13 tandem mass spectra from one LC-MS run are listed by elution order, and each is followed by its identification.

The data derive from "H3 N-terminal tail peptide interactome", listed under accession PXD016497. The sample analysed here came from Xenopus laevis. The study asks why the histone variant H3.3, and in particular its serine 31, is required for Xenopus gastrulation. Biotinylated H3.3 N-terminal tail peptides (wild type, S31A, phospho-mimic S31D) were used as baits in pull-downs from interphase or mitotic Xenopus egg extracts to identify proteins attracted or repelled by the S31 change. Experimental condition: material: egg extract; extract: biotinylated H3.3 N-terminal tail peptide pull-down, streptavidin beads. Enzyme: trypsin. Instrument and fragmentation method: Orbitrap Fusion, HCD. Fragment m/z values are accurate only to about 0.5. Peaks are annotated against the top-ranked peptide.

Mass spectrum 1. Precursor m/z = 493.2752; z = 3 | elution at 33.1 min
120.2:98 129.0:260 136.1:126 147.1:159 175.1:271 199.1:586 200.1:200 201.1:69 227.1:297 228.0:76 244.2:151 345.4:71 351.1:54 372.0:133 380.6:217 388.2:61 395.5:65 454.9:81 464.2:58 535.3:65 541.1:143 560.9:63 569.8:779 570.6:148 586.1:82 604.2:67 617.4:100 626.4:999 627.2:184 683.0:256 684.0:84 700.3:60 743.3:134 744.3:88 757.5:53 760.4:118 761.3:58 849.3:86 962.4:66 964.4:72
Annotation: y(1)+ +R 175.1 | y(3)+ +GR 388.2 | y(7)+ 760.4 | y(10)++ +SSF 541.1 | y(11)++ +G 569.8 | y(12)++ +I 626.4 | y(13)++ +L 683.0 | b(2)+ +IL 227.1 | y(7)-NH3+ 743.3 | y(11)-H2O++ 560.9 | y(12)-H2O++ 617.4 | b(7)-H2O+ 700.3 | a(2)+ 199.1 | y(7)++ or y(11)+++ 380.6 | imm F 120.2 | y(7)+ M+1 761.3
Top hit: ILIGSSFPTSSGRR, probability 99%
Mods: none | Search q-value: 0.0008 | Measured neutral mass: 1476.804 Da | Stretches of unproven order: S5-F7, P8-S11, G12-R13

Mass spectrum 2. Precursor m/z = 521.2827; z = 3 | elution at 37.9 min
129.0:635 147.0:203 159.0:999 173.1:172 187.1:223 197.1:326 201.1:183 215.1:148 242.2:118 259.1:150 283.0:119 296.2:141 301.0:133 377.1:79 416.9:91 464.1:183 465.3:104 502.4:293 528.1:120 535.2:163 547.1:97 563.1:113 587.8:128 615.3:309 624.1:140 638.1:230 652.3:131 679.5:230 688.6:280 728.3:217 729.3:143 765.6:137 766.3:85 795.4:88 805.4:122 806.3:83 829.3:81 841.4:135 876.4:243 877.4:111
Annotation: y(1)+ +K 147.0 | y(3)+ +TE 377.1 | y(4)+ +S 464.1 | y(5)+ +V 563.1 | y(7)+ +EL 805.4 | y(8)+ +A 876.4 | y(11)++ +ELK 624.1 | y(12)++ +E 688.6 | b(2)+ +SV 187.1 | y(1)-H2O+ 129.0 | y(2)-NH3+ 259.1 | a(2)+ 159.0 | y(11)-NH3++ or y(11)-H2O++ 615.3 | y(7)+ M+1 806.3 | y(8)+ M+1 877.4
Top hit: SVEELKAELVSTEK, probability 99%
Mods: none | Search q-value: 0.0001 | Measured neutral mass: 1560.826 Da | Stretches of unproven order: S1-V2, E4-K6, E8-L9, T12-E13

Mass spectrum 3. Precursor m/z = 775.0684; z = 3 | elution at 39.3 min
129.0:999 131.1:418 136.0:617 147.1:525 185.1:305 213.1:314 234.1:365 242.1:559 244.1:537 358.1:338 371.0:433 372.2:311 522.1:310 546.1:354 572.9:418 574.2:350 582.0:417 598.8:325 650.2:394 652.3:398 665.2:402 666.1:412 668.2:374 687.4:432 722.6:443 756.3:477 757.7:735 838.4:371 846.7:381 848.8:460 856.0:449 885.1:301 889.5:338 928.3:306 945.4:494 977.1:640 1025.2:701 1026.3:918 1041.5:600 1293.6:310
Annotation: y(1)+ +K 147.1 | y(5)+ 546.1 | y(11)++ 598.8 | y(16)++ 856.0 | y(18)++ +LE 977.1 | y(19)++ +E 1041.5 | b(2)+ +LQ 242.1 | b(3)+ +E 371.0 | b(16)++ 889.5 | b(19)++ +GLT 1025.2 | y(1)-H2O+ 129.0
Top hit: LQELETNTAQHQAVVDGLTQK, probability 90%
Mods: none | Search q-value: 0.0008 | Measured neutral mass: 2322.183 Da | Stretches of unproven order: L1-Q2, L4-E5, T6-Q10, H11-D16, G17-T19

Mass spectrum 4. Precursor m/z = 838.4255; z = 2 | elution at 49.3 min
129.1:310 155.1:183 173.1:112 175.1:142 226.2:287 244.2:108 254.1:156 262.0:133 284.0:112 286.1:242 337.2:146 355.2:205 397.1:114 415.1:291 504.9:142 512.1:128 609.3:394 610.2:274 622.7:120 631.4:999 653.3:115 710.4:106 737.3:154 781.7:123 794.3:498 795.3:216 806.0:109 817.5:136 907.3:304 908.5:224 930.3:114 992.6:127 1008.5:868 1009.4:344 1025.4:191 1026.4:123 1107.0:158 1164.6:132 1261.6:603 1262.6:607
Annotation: y(1)+ +R 175.1 | y(2)+ +S 262.0 | y(5)+ +PHL 609.3 | y(6)+ +Q 737.3 | y(7)+ +G 794.3 | y(8)+ +L 907.3 | y(9)+ +T 1008.5 | y(9)++ 504.9 | y(11)+ +GV 1164.6 | y(12)+ +P 1261.6 | y(12)++ 631.4 | b(3)+ +[Acetyl]-AGD 286.1 | b(4)+ +E 415.1 | b(4)-H2O+ 397.1 | b(5)+ or y(4)+ 512.1 | y(7)+ M+1 795.3 | y(8)+ M+1 908.5 | y(9)+ M+1 1009.4
Top hit: [Acetyl]-AGDEPGVTLGQPHLSR, probability 99%
Mods: acetylation on the N-terminus | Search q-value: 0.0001 | Measured neutral mass: 1674.836 Da | Stretches of unproven order: A1-D3, G6-V7, P12-L14

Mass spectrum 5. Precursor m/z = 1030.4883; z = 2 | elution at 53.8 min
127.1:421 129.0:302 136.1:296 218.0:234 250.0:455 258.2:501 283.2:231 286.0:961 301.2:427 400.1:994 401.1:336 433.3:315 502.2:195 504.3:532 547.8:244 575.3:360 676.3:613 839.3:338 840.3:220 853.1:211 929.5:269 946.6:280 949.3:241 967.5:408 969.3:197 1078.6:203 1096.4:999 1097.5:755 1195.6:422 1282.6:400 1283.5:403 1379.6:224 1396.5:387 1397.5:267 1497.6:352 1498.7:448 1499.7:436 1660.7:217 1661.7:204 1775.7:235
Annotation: y(2)+ +AK 218.0 | y(5)+ +GGT 433.3 | y(6)+ +A 504.3 | y(7)+ +A 575.3 | y(8)+ +T 676.3 | y(9)+ +Y 839.3 | y(10)+ +Q 967.5 | y(11)+ +E 1096.4 | y(12)+ +V 1195.6 | y(13)+ +S 1282.6 | y(14)+ +N 1396.5 | y(15)+ +T 1497.6 | y(16)+ +Y 1660.7 | b(2)+ +VW 286.0 | b(3)+ +N 400.1 | y(1)-H2O+ 129.0 | y(14)-NH3+ 1379.6 | b(8)-H2O+ 946.6 | a(2)+ 258.2 | imm Y 136.1 | b(3)+ M+1 401.1 | y(9)+ M+1 840.3 | y(11)+ M+1 1097.5 | y(13)+ M+1 1283.5 | y(14)+ M+1 1397.5 | y(16)+ M+1 1661.7
Top hit: VWNYTNSVEQYTAAGGTAK, probability 99%
Mods: none | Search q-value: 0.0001 | Measured neutral mass: 2058.962 Da | Stretches of unproven order: V1-W2, G15-T17, A18-K19

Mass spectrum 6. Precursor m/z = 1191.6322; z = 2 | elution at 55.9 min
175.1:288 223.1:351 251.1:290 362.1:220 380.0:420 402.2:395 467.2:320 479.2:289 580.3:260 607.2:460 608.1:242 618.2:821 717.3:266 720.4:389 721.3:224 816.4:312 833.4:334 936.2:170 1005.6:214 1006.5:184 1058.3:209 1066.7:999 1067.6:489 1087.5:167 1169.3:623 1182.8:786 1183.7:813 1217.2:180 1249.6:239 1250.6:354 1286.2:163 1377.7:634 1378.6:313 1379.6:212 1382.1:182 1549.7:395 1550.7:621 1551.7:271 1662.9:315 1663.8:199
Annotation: y(1)+ +R 175.1 | y(3)+ +YE 467.2 | y(4)+ +L 580.3 | y(5)+ +H 717.3 | y(6)+ +V 816.4 | y(10)+ 1249.6 | y(11)+ +K 1377.7 | y(13)+ +GD 1549.7 | y(14)+ +L 1662.9 | y(18)++ 1066.7 | b(2)+ +HI 251.1 | b(3)+ +E 380.0 | b(4)+ +V 479.2 | b(5)+ +Q 607.2 | b(6)+ +I 720.4 | b(7)+ +L 833.4 | b(9)+ +GD 1005.6 | b(3)-H2O+ 362.1 | a(2)+ 223.1 | precursor-H2O++ 1182.8 | b(5)+ M+1 608.1 | b(6)+ M+1 721.3 | y(11)+ M+1 1378.6 | y(14)+ M+1 1663.8
Top hit: HIEVQILGDKYGNVVHLYER, probability 99%
Mods: none | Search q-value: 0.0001 | Measured neutral mass: 2381.250 Da | Stretches of unproven order: H1-I2, G8-D9, Y11-V14, Y18-E19

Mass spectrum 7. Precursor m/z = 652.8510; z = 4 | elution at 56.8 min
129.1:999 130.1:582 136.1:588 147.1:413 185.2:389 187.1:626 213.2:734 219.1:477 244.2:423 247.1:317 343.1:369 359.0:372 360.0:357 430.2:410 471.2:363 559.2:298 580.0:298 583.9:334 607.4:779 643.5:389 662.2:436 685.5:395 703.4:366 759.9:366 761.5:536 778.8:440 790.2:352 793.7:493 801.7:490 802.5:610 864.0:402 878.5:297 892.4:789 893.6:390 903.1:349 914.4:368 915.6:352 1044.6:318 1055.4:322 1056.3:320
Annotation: y(1)+ +K 147.1 | y(4)+ +PAR 471.2 | y(13)++ 685.5 | y(15)++ +SF 802.5 | b(2)+ +VL 213.2 | b(10)+ 892.4 | y(1)-H2O+ 129.1 | b(6)-H2O+ 559.2 | a(2)+ 185.2 | b(10)+ M+1 893.6
Top hit: VLLPPGGGSNISFGVGEAQTQQPARK, probability 90%
Mods: none | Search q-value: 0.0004 | Measured neutral mass: 2607.375 Da | Stretches of unproven order: V1-L2, L3-N10, S12-F13, G14-Q22, P23-R25

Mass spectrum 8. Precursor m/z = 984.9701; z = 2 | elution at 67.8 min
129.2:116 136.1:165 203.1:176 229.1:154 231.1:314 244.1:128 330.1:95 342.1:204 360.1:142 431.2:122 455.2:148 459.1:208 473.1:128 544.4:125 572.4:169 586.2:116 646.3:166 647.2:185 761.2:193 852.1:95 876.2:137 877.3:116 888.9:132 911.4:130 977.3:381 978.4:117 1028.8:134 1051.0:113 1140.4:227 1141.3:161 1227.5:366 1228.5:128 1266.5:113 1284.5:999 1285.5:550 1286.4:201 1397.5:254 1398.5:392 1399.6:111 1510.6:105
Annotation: y(6)+ 646.3 | y(7)+ +D 761.2 | y(8)+ +D 876.2 | y(9)+ +T 977.3 | y(10)+ +Y 1140.4 | y(11)+ +S 1227.5 | y(12)+ +G 1284.5 | y(13)+ +L 1397.5 | y(14)+ +L 1510.6 | b(2)+ +VM 231.1 | b(3)+ +V 330.1 | b(4)+ +E 459.1 | b(5)+ +L 572.4 | y(12)-H2O+ 1266.5 | a(2)+ 203.1 | imm Y 136.1 | y(9)+ M+1 978.4 | y(10)+ M+1 1141.3 | y(11)+ M+1 1228.5 | y(12)+ M+1 1285.5
Top hit: VMVELLGSYTDDNASQAR, probability 99%
Mods: none | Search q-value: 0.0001 | Measured neutral mass: 1967.926 Da | Stretches of unproven order: V1-M2, N13-R18

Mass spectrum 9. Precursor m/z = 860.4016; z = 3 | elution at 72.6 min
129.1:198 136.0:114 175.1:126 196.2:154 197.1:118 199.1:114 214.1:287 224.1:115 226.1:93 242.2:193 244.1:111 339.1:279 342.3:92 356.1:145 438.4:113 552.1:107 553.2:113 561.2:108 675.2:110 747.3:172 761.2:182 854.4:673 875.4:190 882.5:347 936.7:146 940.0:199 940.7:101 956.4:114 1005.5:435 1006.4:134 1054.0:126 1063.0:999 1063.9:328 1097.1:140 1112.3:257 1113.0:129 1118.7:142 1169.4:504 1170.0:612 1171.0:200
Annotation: y(1)+ +R 175.1 | y(5)+ 561.2 | y(7)+ +GE 747.3 | y(8)+ +Q 875.4 | y(13)++ 761.2 | y(15)++ +LE 882.5 | y(16)++ +D 940.0 | y(17)++ +M 1005.5 | y(18)++ +D 1063.0 | y(19)++ +V 1112.3 | y(20)++ +N 1169.4 | b(2)+ +QL 242.2 | b(3)+ +N 356.1 | y(18)-H2O++ 1054.0 | b(2)-H2O+ 224.1 | b(3)-NH3+ 339.1 | a(2)+ 214.1 | y(8)++ or b(4)-NH3+ 438.4 | b(5)-NH3+ or y(10)++ 553.2 | precursor-H2O+++ 854.4
Top hit: QLNVDMDLERMETEQGEAFAPR, probability 99%
Mods: none | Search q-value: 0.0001 | Measured neutral mass: 2578.183 Da | Stretches of unproven order: Q1-L2, L8-E9, R10-E14, G16-E17, A18-P21

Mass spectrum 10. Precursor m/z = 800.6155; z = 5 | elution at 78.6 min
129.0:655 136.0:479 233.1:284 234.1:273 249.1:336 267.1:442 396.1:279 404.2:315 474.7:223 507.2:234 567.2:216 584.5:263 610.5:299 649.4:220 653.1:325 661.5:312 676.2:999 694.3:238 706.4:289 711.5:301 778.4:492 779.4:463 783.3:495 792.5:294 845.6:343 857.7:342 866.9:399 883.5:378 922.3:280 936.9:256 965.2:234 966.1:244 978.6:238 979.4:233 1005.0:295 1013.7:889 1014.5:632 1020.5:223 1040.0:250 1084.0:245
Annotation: y(2)+ +SK 234.1 | y(4)+ +GI 404.2 | y(5)+ +Y 567.2 | y(14)++ 783.3 | y(17)++ +YSL 965.2 | y(18)++ +P 1013.7 | y(18)+++ 676.2 | b(2)+ +EH 267.1 | b(3)+ +E 396.1 | b(16)++ 866.9 | y(1)-H2O+ 129.0 | y(6)-NH3+ 649.4 | b(2)-H2O+ 249.1 | b(4)-H2O+ 507.2 | b(6)-NH3+ 694.3 | b(18)-H2O++ 978.6 | b(8)+ or y(16)++ 883.5 | imm Y 136.0
Top hit: EHEESVTATVPRLPADKIPYSLDLTAHFQSVYGISK, probability 90%
Mods: none | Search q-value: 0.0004 | Measured neutral mass: 3998.041 Da | Stretches of unproven order: E1-H2, E4-D16, K17-I18, Y20-L22, D23-V31, G33-I34, S35-K36

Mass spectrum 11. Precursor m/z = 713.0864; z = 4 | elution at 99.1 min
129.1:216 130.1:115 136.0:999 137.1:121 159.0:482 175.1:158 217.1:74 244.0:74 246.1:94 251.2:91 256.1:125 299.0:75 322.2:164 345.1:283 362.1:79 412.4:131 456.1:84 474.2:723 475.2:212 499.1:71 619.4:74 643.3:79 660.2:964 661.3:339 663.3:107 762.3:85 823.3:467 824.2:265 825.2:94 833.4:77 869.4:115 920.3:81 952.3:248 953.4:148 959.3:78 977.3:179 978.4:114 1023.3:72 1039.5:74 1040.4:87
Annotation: y(1)+ +R 175.1 | y(2)+ +A 246.1 | y(3)+ +V 345.1 | y(4)+ +E 474.2 | y(5)+ +W 660.2 | y(6)+ +Y 823.3 | y(6)++ 412.4 | y(7)+ +E 952.3 | y(8)+ +S 1039.5 | y(4)-H2O+ 456.1 | y(5)-NH3+ 643.3 | b(5)-H2O+ 499.1 | imm Y 136.0 | y(4)+ M+1 475.2 | y(5)+ M+1 661.3 | y(7)+ M+1 953.4
Top hit: GTDQDTGIQLEKVFDYSEYWEVAR, probability 90%
Mods: none | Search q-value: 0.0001 | Measured neutral mass: 2848.316 Da | Stretches of unproven order: G1-Y16

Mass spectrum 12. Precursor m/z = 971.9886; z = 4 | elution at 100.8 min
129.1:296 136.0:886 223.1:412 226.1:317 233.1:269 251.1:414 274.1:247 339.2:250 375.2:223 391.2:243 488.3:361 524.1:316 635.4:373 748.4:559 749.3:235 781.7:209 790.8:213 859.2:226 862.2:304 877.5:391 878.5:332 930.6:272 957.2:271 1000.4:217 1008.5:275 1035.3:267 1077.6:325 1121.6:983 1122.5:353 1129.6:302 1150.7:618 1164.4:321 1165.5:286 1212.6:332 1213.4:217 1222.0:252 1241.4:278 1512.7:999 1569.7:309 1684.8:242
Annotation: y(3)+ +LSR 375.2 | y(4)+ +L 488.3 | y(5)+ +F 635.4 | y(6)+ +L 748.4 | y(7)+ +E 877.5 | y(9)+ +SL 1077.6 | y(10)+ +S 1164.4 | y(15)+ 1684.8 | y(22)++ 1222.0 | y(27)++ 1512.7 | y(27)+++ 1008.5 | y(30)+++ +PQL 1121.6 | y(31)+++ +S 1150.7 | y(34)+++ +SAD 1241.4 | b(2)+ +YS 251.1 | b(5)+ +ADS 524.1 | b(8)+ +PQL 862.2 | b(29)++ 1569.7 | b(2)-H2O+ 233.1 | b(17)-H2O++ 930.6 | a(2)+ 223.1 | y(33)+++ or y(22)-H2O++ 1212.6 | imm Y 136.0 | y(10)+ M+1 1165.5
Top hit: YSADSPQLPQDLKGETFSHVFGTNTSSLELFLLSR, probability 90%
Mods: none | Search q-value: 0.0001 | Measured neutral mass: 3883.925 Da | Stretches of unproven order: A3-D4, P6-L8, P9-K13, G14-V20, F21-T25, S27-L28, L33-R35

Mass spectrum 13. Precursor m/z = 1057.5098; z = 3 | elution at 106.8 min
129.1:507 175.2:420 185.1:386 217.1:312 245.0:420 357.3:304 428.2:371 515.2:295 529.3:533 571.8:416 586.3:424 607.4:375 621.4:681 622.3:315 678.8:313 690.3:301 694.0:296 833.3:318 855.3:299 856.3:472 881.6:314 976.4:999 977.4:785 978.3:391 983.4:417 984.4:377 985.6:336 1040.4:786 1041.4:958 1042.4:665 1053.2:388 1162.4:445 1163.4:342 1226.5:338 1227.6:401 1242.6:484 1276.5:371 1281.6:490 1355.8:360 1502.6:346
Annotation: y(1)+ +R 175.2 | y(5)+ 607.4 | y(7)+ +TF 855.3 | y(7)++ 428.2 | y(9)+ +GA 983.4 | y(10)+ +G 1040.4 | y(11)+ +W 1226.5 | b(2)+ +IA 185.1 | b(11)++ 621.4
Top hit: IAPFVSHNFNNLFSLENWGGATFDVAM[Oxidation]R, probability 90%
Mods: oxidation on M27 | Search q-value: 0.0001 | Measured neutral mass: 3169.508 Da | Stretches of unproven order: I1-A2, P3-N11, L12-N17, G20-A21, T22-F23, D24-M27